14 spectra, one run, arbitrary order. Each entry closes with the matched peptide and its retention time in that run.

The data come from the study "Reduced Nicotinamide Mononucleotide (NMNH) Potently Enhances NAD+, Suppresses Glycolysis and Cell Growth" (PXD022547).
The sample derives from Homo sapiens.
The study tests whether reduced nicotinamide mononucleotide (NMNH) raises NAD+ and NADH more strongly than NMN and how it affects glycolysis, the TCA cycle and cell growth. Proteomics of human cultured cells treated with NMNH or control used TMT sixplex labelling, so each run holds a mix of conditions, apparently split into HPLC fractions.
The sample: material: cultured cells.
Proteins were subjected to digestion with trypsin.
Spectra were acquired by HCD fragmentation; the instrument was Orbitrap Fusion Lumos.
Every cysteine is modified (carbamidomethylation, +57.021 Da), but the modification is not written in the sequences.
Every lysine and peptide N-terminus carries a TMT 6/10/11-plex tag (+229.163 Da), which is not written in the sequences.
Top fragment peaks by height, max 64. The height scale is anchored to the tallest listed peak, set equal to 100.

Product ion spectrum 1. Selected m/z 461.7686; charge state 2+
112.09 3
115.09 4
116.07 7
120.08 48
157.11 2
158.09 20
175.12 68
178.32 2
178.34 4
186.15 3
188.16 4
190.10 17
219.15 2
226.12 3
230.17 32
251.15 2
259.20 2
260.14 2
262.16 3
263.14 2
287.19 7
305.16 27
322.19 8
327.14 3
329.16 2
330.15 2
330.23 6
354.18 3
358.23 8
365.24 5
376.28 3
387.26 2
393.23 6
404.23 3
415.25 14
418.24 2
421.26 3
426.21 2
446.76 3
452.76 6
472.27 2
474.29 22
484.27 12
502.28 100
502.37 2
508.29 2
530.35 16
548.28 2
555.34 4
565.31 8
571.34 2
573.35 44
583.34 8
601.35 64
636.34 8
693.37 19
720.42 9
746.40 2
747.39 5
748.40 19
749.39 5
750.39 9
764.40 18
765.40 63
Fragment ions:
* 112.09 = imm. R-NH3
* 120.08 = imm. F
* 157.11 = y1-H2O
* 158.09 = y1-NH3
* 175.12 = y1
* 230.17 = whole tag
* 259.20 = a1
* 287.19 = b1
* 305.16 = y2-NH3
* 322.19 = y2
* 330.23 = a2
* 358.23 = b2
* 387.26 = a3
* 404.23 = y3-NH3
* 415.25 = b3
* 421.26 = y3
* 452.76 = parent-H2O++
* 474.29 = a4
* 484.27 = b4-H2O
* 502.28 = b4
* 508.29 = y4
* 548.28 = y5-NH3
* 565.31 = y5
* 573.35 = a5
* 583.34 = b5-H2O
* 601.35 = b5
* 636.34 = y6
Shortlist:
1) GAGSVFR (almost certain)
RT: 27.9 min

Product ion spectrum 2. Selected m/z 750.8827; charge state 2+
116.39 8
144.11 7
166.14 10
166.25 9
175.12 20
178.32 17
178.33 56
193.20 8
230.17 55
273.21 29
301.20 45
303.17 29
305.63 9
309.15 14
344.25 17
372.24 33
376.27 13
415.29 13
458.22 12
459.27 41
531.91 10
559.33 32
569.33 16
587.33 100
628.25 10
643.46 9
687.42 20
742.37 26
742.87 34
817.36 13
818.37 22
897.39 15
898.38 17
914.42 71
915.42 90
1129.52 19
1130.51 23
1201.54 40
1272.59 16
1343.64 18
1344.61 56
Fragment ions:
* 175.12 = y1
* 230.17 = whole tag
* 273.21 = a1
* 301.20 = b1
* 303.17 = y3
* 309.15 = int(PPN)
* 344.25 = a2
* 372.24 = b2
* 459.27 = b3
* 559.33 = a4
* 569.33 = b4-H2O
* 587.33 = b4
* 817.36 = y8
* 897.39 = y9-NH3
* 914.42 = y9
* 1129.52 = y11
* 1130.51 = y11 isotope
Shortlist:
1) AASQPPNSSEAGR (almost certain)
RT: 19.4 min

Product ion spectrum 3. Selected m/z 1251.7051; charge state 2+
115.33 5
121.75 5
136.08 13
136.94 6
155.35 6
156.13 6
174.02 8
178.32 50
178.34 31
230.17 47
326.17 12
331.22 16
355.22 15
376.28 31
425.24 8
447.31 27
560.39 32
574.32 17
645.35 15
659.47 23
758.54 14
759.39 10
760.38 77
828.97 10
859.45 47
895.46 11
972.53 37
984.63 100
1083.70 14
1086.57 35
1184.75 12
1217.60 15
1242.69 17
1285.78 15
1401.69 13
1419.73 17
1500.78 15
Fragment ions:
* 230.17 = whole tag
* 326.17 = int(VPE)
* 331.22 = b1
* 376.28 = y1
* 447.31 = y2
* 560.39 = y3
* 574.32 = b3
* 645.35 = b4
* 659.47 = y4
* 758.54 = y5
* 760.38 = b5
* 859.45 = b6
* 972.53 = b7
* 984.63 = y7
* 1083.70 = y8
* 1086.57 = b8
* 1184.75 = y9
* 1217.60 = b9
* 1242.69 = parent-H2O++
* 1285.78 = y10
* 1401.69 = b11-H2O
* 1419.73 = b11
* 1500.78 = b12-H2O
Shortlist:
1) TWGADVINMTTVPEVVLAK (almost certain)
RT: 103.1 min

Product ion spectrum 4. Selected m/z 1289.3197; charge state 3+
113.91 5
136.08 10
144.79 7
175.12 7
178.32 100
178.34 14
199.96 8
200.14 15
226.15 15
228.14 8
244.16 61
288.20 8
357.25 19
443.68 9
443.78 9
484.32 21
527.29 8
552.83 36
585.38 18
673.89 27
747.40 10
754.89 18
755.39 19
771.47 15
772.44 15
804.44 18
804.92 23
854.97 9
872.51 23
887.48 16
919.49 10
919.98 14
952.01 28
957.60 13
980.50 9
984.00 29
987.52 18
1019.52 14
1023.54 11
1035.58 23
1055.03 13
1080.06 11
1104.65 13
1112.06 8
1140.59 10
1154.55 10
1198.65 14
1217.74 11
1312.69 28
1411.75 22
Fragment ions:
* 136.08 = imm. Y
* 175.12 = y1
* 288.20 = y2
* 443.78 = b4++
* 484.32 = y4
* 552.83 = b6++
* 585.38 = y5
* 673.89 = b8++
* 747.40 = b9++
* 771.47 = y7
* 804.44 = b10++
* 854.97 = b11++
* 872.51 = y8
* 919.49 = b12++
* 957.60 = b5
* 984.00 = b13++
* 1019.52 = b14++
* 1035.58 = y9
* 1055.03 = b15++
* 1104.65 = b6
* 1112.06 = b16++
* 1198.65 = y10
* 1217.74 = b7
* 1312.69 = y11
* 1411.75 = y12
Shortlist:
1) GKNQAFIEM[Oxidation]NTEEAANTMVNYYTSVTPVLR (almost certain)
RT: 88.0 min

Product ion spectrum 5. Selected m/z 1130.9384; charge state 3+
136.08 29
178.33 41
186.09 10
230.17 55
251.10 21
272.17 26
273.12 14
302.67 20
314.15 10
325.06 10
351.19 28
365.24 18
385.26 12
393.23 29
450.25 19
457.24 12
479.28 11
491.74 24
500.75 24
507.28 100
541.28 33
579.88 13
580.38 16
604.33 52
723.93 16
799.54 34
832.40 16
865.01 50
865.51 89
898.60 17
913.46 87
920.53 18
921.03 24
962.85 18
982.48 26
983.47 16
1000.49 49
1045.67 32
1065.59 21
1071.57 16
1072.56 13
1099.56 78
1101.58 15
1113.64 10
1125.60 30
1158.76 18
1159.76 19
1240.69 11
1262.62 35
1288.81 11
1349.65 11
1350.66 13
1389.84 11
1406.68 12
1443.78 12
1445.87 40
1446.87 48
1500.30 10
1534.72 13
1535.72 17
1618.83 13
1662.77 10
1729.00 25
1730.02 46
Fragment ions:
* 136.08 = imm. Y
* 186.09 = int(GQ)
* 230.17 = whole tag
* 251.10 = int(YS)
* 272.17 = y2
* 273.12 = int(SGQ)
* 314.15 = int(GQQ)
* 365.24 = a1
* 385.26 = y3
* 393.23 = b1
* 450.25 = b2
* 479.28 = a3
* 507.28 = b3
* 579.88 = y8++
* 580.38 = y8++ isotope
* 604.33 = b4
* 799.54 = y5
* 865.01 = y14++
* 865.51 = y14++ isotope
* 898.60 = y6
* 913.46 = b7
* 920.53 = y15-NH3++
* 921.03 = y15-NH3++ isotope
* 982.48 = b8-H2O
* 1000.49 = b8
* 1045.67 = y7
* 1071.57 = a9
* 1099.56 = b9
* 1158.76 = y8
* 1159.76 = y8 isotope
* 1262.62 = b10
* 1349.65 = b11
* 1406.68 = b12
* 1445.87 = y11
* 1446.87 = y11 isotope
* 1534.72 = b13
* 1535.72 = b13 isotope
* 1662.77 = b14
* 1729.00 = y14
* 1730.02 = y14 isotope
Shortlist:
1) YGGPPPDSVYSGQQPSVGTEIFVGKIPR (almost certain)
RT: 76.6 min

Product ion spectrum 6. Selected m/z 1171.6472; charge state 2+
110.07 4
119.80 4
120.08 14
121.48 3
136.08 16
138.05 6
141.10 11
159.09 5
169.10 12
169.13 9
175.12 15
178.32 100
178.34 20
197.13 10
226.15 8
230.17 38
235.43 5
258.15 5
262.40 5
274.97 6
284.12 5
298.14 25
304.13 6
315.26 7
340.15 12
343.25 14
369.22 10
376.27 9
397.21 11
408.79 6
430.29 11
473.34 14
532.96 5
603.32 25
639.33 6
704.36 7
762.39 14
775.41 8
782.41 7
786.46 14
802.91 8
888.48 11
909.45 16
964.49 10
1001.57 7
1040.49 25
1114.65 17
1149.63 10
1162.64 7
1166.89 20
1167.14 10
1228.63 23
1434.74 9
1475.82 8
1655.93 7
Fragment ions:
* 120.08 = imm. F
* 175.12 = y1
* 230.17 = whole tag
* 315.26 = a1
* 343.25 = b1
* 430.29 = b2
* 603.32 = y5
* 704.36 = y6
* 775.41 = y7
* 786.46 = b5
* 888.48 = y8
* 1001.57 = y9
* 1114.65 = y10
* 1162.64 = parent-H2O++
* 1228.63 = b9
Shortlist:
1) LSIQDNNVDLILATPPFSR (almost certain)
RT: 97.5 min

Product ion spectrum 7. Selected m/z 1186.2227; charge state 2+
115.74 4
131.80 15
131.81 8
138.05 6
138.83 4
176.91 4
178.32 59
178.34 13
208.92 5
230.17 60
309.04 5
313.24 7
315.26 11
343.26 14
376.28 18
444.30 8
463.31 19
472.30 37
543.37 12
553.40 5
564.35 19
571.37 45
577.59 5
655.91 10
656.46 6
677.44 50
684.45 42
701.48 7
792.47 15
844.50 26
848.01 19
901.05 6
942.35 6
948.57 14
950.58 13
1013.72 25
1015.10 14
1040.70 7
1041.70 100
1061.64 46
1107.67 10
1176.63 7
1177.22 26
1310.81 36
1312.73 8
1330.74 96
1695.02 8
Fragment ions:
* 230.17 = whole tag
* 315.26 = a1
* 343.26 = b1
* 376.28 = y1
* 444.30 = a2
* 463.31 = y2
* 472.30 = b2
* 543.37 = a3
* 564.35 = y3
* 571.37 = b3
* 655.91 = b8++
* 677.44 = y4
* 684.45 = b4
* 792.47 = y5
* 844.50 = y12++
* 848.01 = b12++
* 901.05 = y13++
* 948.57 = y7
* 950.58 = y14++
* 1013.72 = a5
* 1015.10 = y15++
* 1041.70 = b5
* 1061.64 = y8
* 1177.22 = parent-H2O++
* 1310.81 = b8
* 1312.73 = y11-H2O
* 1330.74 = y11
* 1695.02 = b12
Shortlist:
1) IEVIKPGDLGVDLTSK (almost certain)
RT: 77.9 min

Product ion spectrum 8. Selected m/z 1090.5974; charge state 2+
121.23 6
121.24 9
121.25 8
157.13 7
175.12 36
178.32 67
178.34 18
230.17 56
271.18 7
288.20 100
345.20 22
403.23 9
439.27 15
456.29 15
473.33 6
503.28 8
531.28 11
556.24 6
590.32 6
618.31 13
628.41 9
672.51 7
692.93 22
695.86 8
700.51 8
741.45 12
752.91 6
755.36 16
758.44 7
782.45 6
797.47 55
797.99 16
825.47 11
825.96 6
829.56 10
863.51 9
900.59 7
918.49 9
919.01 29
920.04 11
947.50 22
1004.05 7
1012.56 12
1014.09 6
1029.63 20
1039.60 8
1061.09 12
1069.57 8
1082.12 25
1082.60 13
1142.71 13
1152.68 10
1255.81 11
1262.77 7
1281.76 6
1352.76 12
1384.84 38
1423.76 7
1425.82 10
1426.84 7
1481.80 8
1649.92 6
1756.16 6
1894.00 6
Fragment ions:
* 175.12 = y1
* 230.17 = whole tag
* 271.18 = y2-NH3
* 288.20 = y2
* 345.20 = b1
* 403.23 = y3
* 503.28 = a2
* 531.28 = b2
* 590.32 = a3
* 618.31 = b3
* 755.36 = b4
* 758.44 = y6
* 825.47 = y11++
* 918.49 = y12++
* 1262.77 = y8
* 1425.82 = y9
* 1649.92 = y11
Shortlist:
1) DWSHYFKIIEDLR (almost certain)
Probably co-isolated: LKEAELLEPLMPAIR, 2+, precursor 1091.16. Ions: y4 456.29, b2 700.51, y7 797.47, b3 829.56, b4 900.59, b5 1029.63, y9 1039.60, y10 1152.68, b7 1255.81, y12 1352.76, b8 1384.84, y13 1481.80
RT: 83.6 min

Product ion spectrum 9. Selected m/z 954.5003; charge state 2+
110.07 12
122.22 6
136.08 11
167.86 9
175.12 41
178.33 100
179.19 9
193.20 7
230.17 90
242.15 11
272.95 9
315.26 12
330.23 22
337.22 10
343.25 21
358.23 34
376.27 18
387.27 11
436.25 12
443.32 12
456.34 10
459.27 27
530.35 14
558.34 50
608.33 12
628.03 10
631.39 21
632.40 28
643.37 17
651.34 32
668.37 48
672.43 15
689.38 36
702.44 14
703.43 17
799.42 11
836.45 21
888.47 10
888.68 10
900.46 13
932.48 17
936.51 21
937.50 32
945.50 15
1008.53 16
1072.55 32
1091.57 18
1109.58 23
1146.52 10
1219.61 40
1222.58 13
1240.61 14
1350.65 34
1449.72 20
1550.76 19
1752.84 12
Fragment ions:
* 175.12 = y1
* 230.17 = whole tag
* 330.23 = a1
* 358.23 = b1
* 459.27 = b2
* 530.35 = a3
* 558.34 = b3
* 651.34 = y6-NH3
* 668.37 = y6
* 689.38 = b4
* 799.42 = y7
* 836.45 = b5
* 900.46 = y8
* 937.50 = b6
* 945.50 = parent-H2O++
* 1008.53 = b7
* 1072.55 = y10
* 1091.57 = b8-H2O
* 1109.58 = b8
* 1219.61 = y11
* 1240.61 = b9
* 1350.65 = y12
* 1449.72 = y13
* 1550.76 = y14
Shortlist:
1) QTVMFTATMPPAVER (almost certain)
RT: 65.7 min

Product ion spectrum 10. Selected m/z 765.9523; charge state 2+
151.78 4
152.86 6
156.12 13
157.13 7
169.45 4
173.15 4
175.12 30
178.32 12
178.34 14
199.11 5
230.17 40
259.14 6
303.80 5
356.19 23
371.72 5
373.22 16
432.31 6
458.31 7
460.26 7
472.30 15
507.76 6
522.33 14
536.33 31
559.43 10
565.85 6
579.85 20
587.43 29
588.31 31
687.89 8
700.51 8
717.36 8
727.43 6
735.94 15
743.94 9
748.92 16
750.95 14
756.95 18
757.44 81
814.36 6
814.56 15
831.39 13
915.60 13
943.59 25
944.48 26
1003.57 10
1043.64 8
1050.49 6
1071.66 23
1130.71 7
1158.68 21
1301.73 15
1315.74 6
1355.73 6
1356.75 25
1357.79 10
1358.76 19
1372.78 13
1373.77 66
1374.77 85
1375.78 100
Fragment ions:
* 175.12 = y1
* 199.11 = int(PT)
* 230.17 = whole tag
* 259.14 = y2-NH3
* 356.19 = y3-NH3
* 373.22 = y3
* 460.26 = y4
* 472.30 = b4++
* 536.33 = b5++
* 559.43 = a1
* 579.85 = b6++
* 587.43 = b1
* 588.31 = y5
* 700.51 = b2
* 717.36 = y6
* 756.95 = parent-H2O++
* 757.44 = parent-NH3++
* 814.36 = y7-NH3
* 814.56 = b3
* 831.39 = y7
* 915.60 = a4
* 943.59 = b4
* 944.48 = y8
* 1071.66 = b5
* 1158.68 = b6
Shortlist:
1) KLNEQSPTR (almost certain)
RT: 24.1 min

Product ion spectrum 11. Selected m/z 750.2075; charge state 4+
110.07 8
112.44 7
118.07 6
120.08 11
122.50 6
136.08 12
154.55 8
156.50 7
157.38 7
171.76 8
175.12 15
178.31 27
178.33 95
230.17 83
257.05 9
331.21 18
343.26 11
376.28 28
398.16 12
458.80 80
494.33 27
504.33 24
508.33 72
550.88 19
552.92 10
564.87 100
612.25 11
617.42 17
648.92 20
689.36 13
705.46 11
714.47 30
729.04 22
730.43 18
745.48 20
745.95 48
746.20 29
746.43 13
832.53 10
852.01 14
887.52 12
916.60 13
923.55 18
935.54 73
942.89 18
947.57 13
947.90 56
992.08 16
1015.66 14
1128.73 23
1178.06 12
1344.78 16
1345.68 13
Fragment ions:
* 230.17 = whole tag
* 331.21 = b1
* 376.28 = y1
* 458.80 = b4++
* 504.33 = y2
* 508.33 = b5++
* 564.87 = b6++
* 617.42 = y3
* 648.92 = b8++
* 705.46 = b9++
* 730.43 = y8++
* 745.48 = y4
* 745.95 = parent-NH3++++
* 746.20 = parent-NH3++++ isotope
* 916.60 = b4
* 935.54 = y12++
* 992.08 = y13++
* 1015.66 = b5
* 1128.73 = b6
Shortlist:
1) TVKEVLPALENNKEQIQK (almost certain)
RT: 59.5 min

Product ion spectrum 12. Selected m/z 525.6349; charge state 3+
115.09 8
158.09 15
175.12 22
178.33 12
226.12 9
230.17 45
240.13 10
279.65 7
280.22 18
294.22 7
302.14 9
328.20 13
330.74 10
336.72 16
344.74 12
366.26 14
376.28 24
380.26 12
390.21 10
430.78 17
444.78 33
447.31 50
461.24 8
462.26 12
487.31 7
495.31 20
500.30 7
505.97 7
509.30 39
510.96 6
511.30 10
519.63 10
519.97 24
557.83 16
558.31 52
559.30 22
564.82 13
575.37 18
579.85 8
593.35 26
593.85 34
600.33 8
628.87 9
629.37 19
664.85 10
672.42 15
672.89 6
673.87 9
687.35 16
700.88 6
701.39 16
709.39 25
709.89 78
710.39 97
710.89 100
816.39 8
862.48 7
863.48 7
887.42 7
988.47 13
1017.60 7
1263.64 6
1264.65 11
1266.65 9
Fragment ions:
* 158.09 = y1-NH3
* 175.12 = y1
* 230.17 = whole tag
* 240.13 = int(PAA)
* 279.65 = y6++
* 294.22 = b1++
* 302.14 = y3-NH3
* 344.74 = b2++
* 380.26 = b3++
* 390.21 = y4
* 444.78 = b4++
* 461.24 = y5
* 500.30 = b5-H2O++
* 509.30 = b5++
* 519.63 = parent-H2O+++
* 519.97 = parent-NH3+++
* 557.83 = b6++
* 593.35 = b7++
* 593.85 = b7++ isotope
* 628.87 = b8++
* 687.35 = y7
* 816.39 = y8
* 887.42 = y9
* 988.47 = y10
* 1017.60 = b5
Shortlist:
1) KTAEEPAASGR (almost certain)
RT: 21.1 min

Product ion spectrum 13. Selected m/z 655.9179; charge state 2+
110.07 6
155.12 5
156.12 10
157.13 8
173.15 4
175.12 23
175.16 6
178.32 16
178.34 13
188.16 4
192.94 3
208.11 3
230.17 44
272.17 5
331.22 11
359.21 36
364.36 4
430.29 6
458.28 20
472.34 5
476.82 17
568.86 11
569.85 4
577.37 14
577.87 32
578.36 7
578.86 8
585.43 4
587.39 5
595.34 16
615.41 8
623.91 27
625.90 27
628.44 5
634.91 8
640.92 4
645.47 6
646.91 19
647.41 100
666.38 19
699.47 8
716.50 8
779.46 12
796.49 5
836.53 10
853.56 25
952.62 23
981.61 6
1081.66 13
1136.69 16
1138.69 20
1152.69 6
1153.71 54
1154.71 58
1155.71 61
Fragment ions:
* 110.07 = imm. H
* 175.12 = y1
* 230.17 = whole tag
* 331.22 = a1
* 359.21 = b1
* 430.29 = a2
* 458.28 = b2
* 476.82 = y6++
* 568.86 = b6++
* 595.34 = b3
* 628.44 = y3-NH3
* 645.47 = y3
* 646.91 = parent-H2O++
* 647.41 = parent-NH3++
* 666.38 = b4
* 699.47 = y4-NH3
* 716.50 = y4
* 779.46 = b5
* 836.53 = y5-NH3
* 853.56 = y5
* 952.62 = y6
Shortlist:
1) EVHALKR (almost certain)
RT: 23.0 min

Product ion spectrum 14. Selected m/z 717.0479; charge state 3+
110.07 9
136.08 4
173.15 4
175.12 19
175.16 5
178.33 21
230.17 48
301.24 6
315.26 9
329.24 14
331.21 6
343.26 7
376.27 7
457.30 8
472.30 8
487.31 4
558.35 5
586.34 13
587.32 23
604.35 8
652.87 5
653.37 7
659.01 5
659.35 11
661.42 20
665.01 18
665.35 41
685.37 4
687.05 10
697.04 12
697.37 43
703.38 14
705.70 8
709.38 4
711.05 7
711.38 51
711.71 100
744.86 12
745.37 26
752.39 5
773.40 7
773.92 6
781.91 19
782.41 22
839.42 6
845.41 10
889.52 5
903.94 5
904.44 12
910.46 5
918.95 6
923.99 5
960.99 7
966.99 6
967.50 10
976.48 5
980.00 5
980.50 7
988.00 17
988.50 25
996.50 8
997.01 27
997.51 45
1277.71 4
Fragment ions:
* 175.12 = y1
* 230.17 = whole tag
* 315.26 = a1
* 331.21 = y3++
* 343.26 = b1
* 472.30 = b2
* 587.32 = b3
* 652.87 = y8++
* 653.37 = y8++ isotope
* 661.42 = y3
* 711.05 = parent-H2O+++
* 711.38 = parent-NH3+++
* 711.71 = parent-NH3+++ isotope
* 744.86 = b10++
* 773.40 = y10-NH3++
* 781.91 = y10++
* 782.41 = y10++ isotope
* 839.42 = y11++
* 845.41 = b5
* 889.52 = y5
* 903.94 = y12++
* 988.00 = b12++
* 988.50 = b12++ isotope
Shortlist:
1) IEDEECVRLDKER (almost certain)
RT: 38.6 min